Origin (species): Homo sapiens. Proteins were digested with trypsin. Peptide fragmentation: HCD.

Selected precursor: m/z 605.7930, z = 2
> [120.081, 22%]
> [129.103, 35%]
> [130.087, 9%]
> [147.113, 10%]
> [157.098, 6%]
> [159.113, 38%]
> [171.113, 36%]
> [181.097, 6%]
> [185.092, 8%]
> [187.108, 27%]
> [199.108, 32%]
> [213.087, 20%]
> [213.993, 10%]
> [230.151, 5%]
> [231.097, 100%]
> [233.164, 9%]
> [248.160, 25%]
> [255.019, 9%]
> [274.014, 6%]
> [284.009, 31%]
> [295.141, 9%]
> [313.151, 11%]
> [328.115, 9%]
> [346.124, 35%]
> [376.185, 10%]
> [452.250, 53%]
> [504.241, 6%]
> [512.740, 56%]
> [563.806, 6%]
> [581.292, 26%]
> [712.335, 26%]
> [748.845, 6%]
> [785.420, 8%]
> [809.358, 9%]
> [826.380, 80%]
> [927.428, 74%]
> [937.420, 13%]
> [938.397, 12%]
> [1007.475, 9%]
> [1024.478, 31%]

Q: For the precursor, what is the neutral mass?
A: It comes to 1209.571 Da, via (m/z − 1.00728) × 2.

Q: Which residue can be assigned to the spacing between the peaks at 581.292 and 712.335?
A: A difference of 131.043 is observed; it matches methionine (M), residue mass 131.040.

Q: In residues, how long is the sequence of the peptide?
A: 11 residues.

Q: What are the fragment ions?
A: y1 +K at 147.11, y2 +T at 248.16, y4 +GF at 452.25, y5 +Q[+0.9840] at 581.29, y6 +M at 712.34, y7 +N at 826.38, y8 +T at 927.43, y9 +P at 1024.48, y9^2 at 512.74, b2 +VS at 187.11, y1-H2O at 129.10, y1-NH3 at 130.09, y2-H2O at 230.15, y7-NH3 at 809.36, a2 at 159.11, int. SP-CO at 157.10, int. PT-CO at 171.11, int. PT-H2O at 181.10, int. SP at 185.09, int. PT at 199.11, int. PTN-H2O at 295.14, int. PTN at 313.15, imm(F) at 120.08

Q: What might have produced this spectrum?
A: VSPTNMQ[+0.9840]GFTK
Reliability: 0.99

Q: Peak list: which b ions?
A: b2.

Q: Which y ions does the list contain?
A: y1, y2, y4, y5, y6, y7, y8 and y9.